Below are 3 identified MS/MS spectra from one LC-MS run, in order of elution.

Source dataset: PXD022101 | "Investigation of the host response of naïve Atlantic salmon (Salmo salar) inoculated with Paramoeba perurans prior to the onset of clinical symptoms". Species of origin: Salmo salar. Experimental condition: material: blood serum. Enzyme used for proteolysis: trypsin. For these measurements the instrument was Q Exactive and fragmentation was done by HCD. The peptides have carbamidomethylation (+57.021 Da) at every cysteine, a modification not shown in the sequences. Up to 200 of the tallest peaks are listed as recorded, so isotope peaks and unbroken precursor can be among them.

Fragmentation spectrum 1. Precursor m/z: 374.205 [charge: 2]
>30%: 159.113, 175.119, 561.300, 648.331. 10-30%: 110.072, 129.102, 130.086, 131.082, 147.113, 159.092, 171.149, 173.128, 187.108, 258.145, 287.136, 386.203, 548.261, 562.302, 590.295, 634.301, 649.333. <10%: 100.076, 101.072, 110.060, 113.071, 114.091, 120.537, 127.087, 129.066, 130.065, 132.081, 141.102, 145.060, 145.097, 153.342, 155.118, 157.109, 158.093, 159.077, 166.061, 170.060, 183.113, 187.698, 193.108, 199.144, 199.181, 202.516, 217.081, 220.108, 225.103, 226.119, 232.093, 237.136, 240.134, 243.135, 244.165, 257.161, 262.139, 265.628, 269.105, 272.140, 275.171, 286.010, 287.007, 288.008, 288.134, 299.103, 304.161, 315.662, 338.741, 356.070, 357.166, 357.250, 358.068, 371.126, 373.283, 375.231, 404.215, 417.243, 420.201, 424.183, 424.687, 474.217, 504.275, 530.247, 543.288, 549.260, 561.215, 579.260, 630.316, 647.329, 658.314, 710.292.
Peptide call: VSGSLER
Confidence: 99%
Monoisotopic mass: 746.3923 Da
Peak annotations:
175.119 → y1
304.161 → y2
417.243 → y3
504.275 → y4
561.300 → y5
648.331 → y6
187.108 → b2
157.109 → y1-H2O
158.093 → y1-NH3
287.136 → y2-NH3
543.288 → y5-H2O
630.316 → y6-H2O
315.662 → y6-H2O++
226.119 → b3-H2O
159.113 → a2
145.060 → int. SG
232.093 → int. SGS
240.134 → int. GSL-H2O
243.135 → int. LE
258.145 → int. GSL
562.302 → y5 iso1
649.333 → y6 iso1

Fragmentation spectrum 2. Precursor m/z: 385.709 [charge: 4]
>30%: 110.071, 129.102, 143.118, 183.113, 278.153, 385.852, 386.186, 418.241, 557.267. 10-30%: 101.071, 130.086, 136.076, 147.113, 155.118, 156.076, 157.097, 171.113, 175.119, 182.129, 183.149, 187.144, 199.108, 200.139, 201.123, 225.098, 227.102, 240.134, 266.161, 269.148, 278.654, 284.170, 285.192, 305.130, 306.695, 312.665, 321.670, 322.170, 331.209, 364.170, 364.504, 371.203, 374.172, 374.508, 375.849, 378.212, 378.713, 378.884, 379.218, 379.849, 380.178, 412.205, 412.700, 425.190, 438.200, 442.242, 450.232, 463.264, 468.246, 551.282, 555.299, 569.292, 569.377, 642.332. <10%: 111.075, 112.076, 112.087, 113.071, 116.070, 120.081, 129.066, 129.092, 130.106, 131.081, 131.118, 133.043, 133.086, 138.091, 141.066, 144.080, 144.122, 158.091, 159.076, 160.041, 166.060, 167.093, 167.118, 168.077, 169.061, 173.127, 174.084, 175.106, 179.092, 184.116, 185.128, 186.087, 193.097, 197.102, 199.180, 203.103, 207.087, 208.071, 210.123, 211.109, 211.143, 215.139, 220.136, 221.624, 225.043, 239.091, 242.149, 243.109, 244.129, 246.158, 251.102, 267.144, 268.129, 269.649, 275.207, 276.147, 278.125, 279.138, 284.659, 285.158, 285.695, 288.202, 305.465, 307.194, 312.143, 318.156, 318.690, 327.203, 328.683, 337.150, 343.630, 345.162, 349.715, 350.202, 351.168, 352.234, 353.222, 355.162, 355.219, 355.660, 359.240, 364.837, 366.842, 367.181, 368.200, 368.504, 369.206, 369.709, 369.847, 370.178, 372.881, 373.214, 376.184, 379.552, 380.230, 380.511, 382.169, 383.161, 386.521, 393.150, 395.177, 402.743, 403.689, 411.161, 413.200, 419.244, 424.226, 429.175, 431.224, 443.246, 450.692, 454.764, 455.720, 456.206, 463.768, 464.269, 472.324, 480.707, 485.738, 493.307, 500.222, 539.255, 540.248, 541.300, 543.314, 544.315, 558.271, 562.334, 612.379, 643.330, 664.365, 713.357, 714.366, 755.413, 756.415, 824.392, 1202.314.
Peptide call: QDKLTLQGVDASHK
Confidence: 90%
Monoisotopic mass: 1538.8053 Da
Peak annotations:
147.113 → y1
284.170 → y2
371.203 → y3
442.242 → y4
221.624 → y4++
557.267 → y5
279.138 → y5++
713.357 → y7
350.202 → b6++
129.102 → y1-H2O
130.086 → y1-NH3
266.161 → y2-H2O
267.144 → y2-NH3
424.226 → y4-H2O
539.255 → y5-H2O
824.392 → y8-NH3
412.205 → y8-H2O++
412.700 → y8-NH3++
355.162 → b3-NH3
468.246 → b4-NH3
569.292 → b5-NH3
284.659 → b5-H2O++
101.071 → a1
411.161 → int. DASH
110.071 → imm H
111.075 → imm H iso1
130.106 → y1-H2O iso1
413.200 → y8-NH3++ iso1
443.246 → y4 iso1
558.271 → y5 iso1
714.366 → y7 iso1

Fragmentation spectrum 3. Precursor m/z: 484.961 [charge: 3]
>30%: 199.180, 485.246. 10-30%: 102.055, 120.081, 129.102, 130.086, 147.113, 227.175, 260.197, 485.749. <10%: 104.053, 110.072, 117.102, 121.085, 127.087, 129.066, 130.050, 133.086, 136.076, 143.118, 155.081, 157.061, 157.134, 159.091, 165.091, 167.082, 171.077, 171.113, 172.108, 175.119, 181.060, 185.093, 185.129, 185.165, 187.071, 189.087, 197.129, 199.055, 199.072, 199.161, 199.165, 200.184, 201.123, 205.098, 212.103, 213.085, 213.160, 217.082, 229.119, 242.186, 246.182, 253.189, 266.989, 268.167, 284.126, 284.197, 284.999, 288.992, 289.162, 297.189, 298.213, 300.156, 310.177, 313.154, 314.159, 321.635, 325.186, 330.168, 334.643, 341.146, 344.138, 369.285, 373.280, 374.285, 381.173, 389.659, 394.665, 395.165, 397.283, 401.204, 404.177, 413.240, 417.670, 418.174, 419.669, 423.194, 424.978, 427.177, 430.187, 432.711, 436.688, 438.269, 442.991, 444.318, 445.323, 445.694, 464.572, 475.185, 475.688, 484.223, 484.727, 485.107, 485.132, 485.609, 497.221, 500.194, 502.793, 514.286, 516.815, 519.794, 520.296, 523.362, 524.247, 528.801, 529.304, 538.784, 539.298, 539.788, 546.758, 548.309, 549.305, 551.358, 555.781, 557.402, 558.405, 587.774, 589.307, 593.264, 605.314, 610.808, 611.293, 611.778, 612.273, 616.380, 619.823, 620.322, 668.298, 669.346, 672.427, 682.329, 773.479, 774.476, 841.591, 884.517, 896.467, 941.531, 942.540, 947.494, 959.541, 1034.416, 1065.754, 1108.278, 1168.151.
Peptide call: LILGPGETDIALLK
Confidence: 99%
Monoisotopic mass: 1451.8599 Da
Organism: Salmo salar
Peak annotations:
147.113 → y1
260.197 → y2
373.280 → y3
444.318 → y4
557.402 → y5
672.427 → y6
773.479 → y7
959.541 → y9
528.801 → y10++
227.175 → b2
397.283 → b4
551.358 → b6
896.467 → b9
129.102 → y1-H2O
130.086 → y1-NH3
242.186 → y2-H2O
884.517 → y8-H2O
941.531 → y9-H2O
519.794 → y10-H2O++
548.309 → y11-H2O++
199.180 → a2
369.285 → a4
523.362 → a6
212.103 → int. GPG
268.167 → int. LGP
284.126 → int. PGE
284.197 → int. ILG
298.213 → int. IAL
300.156 → int. DIA
325.186 → int. LGPG
330.168 → int. TDI
341.146 → int. GPGE
401.204 → int. TDIA
413.240 → int. DIAL
102.055 → imm E
200.184 → a2 iso1
374.285 → y3 iso1
445.323 → y4 iso1
520.296 → y10-H2O++ iso1
529.304 → y10++ iso1
558.405 → y5 iso1
774.476 → y7 iso1
942.540 → y9-H2O iso1